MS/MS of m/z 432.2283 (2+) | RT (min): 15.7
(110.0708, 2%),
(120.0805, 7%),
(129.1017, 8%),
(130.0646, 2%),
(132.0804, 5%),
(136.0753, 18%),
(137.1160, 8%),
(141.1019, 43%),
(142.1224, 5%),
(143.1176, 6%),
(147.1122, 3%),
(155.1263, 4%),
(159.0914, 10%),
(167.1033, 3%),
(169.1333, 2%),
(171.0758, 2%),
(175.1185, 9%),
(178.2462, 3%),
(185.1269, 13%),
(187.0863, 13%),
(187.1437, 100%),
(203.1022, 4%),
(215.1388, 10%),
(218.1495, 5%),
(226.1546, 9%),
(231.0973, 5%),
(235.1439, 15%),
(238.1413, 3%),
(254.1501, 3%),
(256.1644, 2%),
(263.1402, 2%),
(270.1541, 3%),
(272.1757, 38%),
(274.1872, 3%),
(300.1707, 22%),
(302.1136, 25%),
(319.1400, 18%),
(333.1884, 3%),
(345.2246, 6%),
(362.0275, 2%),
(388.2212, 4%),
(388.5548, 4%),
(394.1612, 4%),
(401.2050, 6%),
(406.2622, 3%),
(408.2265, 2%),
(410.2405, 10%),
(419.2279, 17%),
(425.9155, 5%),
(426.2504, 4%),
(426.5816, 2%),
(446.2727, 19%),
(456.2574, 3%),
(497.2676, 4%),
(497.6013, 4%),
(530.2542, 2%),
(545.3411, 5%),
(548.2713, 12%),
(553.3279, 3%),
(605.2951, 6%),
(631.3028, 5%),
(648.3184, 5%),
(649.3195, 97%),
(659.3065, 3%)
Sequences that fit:
1. TITEYAR(+10)	99%
Modified residues: a heavy SILAC label on R7 | Chemical formula: C31[13C]6H60N6[15N]4O13 | Mass error: -0.4 ppm | Matched intensity: 43% | Backbone bonds with an ion: 5 of 6 | Organism: Homo sapiens | Neutral mass: 862.442 Da
Annotated peaks:
(110.0708, 2%) = unknown,
(120.0805, 7%) = unknown,
(129.1017, 8%) = unknown,
(130.0646, 2%) = unknown,
(132.0804, 5%) = unknown,
(136.0753, 18%) = imm Y,
(137.1160, 8%) = unknown,
(141.1019, 43%) = unknown,
(142.1224, 5%) = unknown,
(143.1176, 6%) = unknown,
(147.1122, 3%) = unknown,
(155.1263, 4%) = unknown,
(159.0914, 10%) = unknown,
(167.1033, 3%) = unknown,
(169.1333, 2%) = unknown,
(171.0758, 2%) = unknown,
(175.1185, 9%) = unknown,
(178.2462, 3%) = unknown,
(185.1269, 13%) = y1,
(187.0863, 13%) = unknown,
(187.1437, 100%) = a2,
(203.1022, 4%) = int. TE-CO,
(215.1388, 10%) = b2,
(218.1495, 5%) = unknown,
(226.1546, 9%) = unknown,
(231.0973, 5%) = int. TE,
(235.1439, 15%) = unknown,
(238.1413, 3%) = unknown,
(254.1501, 3%) = unknown,
(256.1644, 2%) = y2,
(263.1402, 2%) = unknown,
(270.1541, 3%) = unknown,
(272.1757, 38%) = unknown,
(274.1872, 3%) = unknown,
(300.1707, 22%) = unknown,
(302.1136, 25%) = unknown,
(319.1400, 18%) = unknown,
(333.1884, 3%) = unknown,
(345.2246, 6%) = unknown,
(362.0275, 2%) = unknown,
(388.2212, 4%) = unknown,
(388.5548, 4%) = unknown,
(394.1612, 4%) = int. TEY,
(401.2050, 6%) = unknown,
(406.2622, 3%) = unknown,
(408.2265, 2%) = unknown,
(410.2405, 10%) = unknown,
(419.2279, 17%) = y3,
(425.9155, 5%) = unknown,
(426.2504, 4%) = unknown,
(426.5816, 2%) = unknown,
(446.2727, 19%) = unknown,
(456.2574, 3%) = unknown,
(497.2676, 4%) = unknown,
(497.6013, 4%) = unknown,
(530.2542, 2%) = y4-H2O,
(545.3411, 5%) = unknown,
(548.2713, 12%) = y4,
(553.3279, 3%) = unknown,
(605.2951, 6%) = unknown,
(631.3028, 5%) = y5-H2O,
(648.3184, 5%) = unknown,
(649.3195, 97%) = y5,
(659.3065, 3%) = unknown

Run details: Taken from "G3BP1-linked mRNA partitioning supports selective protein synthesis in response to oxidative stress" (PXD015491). Organism: Homo sapiens. Peptides were generated by digestion with trypsin. These are HCD spectra acquired on Orbitrap Fusion Lumos.